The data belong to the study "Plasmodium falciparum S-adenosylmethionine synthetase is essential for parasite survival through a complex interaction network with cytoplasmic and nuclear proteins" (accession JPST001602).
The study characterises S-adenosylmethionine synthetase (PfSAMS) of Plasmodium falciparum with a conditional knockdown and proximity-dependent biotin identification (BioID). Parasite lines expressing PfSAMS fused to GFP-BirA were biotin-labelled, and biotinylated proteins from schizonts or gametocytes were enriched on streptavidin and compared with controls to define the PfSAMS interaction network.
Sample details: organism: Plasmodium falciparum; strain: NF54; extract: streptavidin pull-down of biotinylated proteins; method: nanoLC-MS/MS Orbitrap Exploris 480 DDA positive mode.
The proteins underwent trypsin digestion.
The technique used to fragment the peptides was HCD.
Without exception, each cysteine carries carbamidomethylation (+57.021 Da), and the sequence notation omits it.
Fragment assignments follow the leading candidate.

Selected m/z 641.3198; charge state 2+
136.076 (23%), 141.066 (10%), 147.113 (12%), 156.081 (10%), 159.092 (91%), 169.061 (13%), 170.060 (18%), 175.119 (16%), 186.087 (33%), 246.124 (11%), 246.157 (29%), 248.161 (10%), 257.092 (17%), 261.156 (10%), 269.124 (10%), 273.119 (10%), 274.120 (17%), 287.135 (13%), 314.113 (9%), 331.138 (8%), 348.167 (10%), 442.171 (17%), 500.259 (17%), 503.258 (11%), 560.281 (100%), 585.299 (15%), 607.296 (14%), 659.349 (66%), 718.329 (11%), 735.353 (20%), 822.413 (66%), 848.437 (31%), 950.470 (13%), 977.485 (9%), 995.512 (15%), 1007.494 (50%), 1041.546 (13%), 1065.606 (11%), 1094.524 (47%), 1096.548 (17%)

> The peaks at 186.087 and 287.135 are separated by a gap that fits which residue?
The spacing of 101.048 matches threonine (T), whose residue mass is 101.048.

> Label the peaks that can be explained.
147.113 = y1, 248.161 = y2, 607.296 = y5, 735.353 = y6, 848.437 = y7, 995.512 = y8, 1096.548 = y9, 186.087 = b2, 287.135 = b3, 718.329 = y6-NH3, 169.061 = b2-NH3, 269.124 = b3-H2O

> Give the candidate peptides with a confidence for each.
  ANTFIQTEETK [confident]

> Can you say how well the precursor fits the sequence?
theoretical_mz=641.3197; error=+0.2 ppm.

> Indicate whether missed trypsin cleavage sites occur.
No missed cleavages.

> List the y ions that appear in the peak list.
y1, y2, y5, y6, y7, y8 and y9.

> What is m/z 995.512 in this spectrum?
The ion at m/z 995.512 is y8, corresponding to the last 8 residues (FIQTEETK), charge 1+.